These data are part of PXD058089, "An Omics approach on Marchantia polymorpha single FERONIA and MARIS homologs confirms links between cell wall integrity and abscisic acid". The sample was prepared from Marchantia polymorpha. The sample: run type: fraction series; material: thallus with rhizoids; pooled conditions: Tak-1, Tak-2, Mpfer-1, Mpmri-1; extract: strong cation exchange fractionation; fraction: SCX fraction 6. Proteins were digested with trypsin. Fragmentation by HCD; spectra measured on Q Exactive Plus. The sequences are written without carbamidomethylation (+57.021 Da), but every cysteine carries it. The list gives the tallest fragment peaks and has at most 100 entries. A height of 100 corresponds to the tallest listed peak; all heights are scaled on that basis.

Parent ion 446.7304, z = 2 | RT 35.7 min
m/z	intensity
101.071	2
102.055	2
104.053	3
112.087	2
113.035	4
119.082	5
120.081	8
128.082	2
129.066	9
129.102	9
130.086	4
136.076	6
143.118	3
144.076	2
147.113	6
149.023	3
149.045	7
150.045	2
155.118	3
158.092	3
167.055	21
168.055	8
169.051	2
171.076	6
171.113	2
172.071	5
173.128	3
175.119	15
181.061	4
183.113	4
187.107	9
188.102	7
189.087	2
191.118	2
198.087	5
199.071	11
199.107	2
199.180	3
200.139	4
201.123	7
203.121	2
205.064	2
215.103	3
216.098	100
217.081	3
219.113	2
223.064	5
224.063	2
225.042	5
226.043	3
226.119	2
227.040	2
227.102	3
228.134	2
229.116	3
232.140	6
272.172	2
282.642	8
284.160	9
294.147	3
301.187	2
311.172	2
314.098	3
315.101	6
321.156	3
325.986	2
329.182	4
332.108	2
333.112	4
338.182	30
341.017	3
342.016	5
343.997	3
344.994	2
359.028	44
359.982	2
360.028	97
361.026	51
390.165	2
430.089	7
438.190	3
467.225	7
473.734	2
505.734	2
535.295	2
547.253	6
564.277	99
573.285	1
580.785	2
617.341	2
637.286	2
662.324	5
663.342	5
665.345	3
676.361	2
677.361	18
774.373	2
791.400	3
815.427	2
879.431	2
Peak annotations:
175.119 → y(1) +R
338.182 → y(2) +Y
467.225 → y(3) +E
564.277 → y(4) +P
282.642 → y(4)^2+
677.361 → y(5) +I
791.400 → y(6) +N
216.098 → b(2) +TN
329.182 → b(3) +I
158.092 → y(1)-NH3
321.156 → y(2)-NH3
547.253 → y(4)-NH3
774.373 → y(6)-NH3
198.087 → b(2)-H2O
199.071 → b(2)-NH3
311.172 → b(3)-H2O
188.102 → a(2)
301.187 → a(3)
199.107 → internal-PE-CO
200.139 → internal-NI-CO
227.102 → internal-PE
228.134 → internal-NI
390.165 → internal-PEY
102.055 → imm. E
112.087 → imm. R-NH3
136.076 → imm. Y
Sequence: TNIPEYR
Estimated confidence: high, 99%
Other candidates: none in contention
Calculated monoisotopic mass: 891.4450 Da; Precursor mass error: +1.4 ppm; Share of listed intensity explained: 42%; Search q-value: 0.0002; Precursor neutral mass: 891.446 Da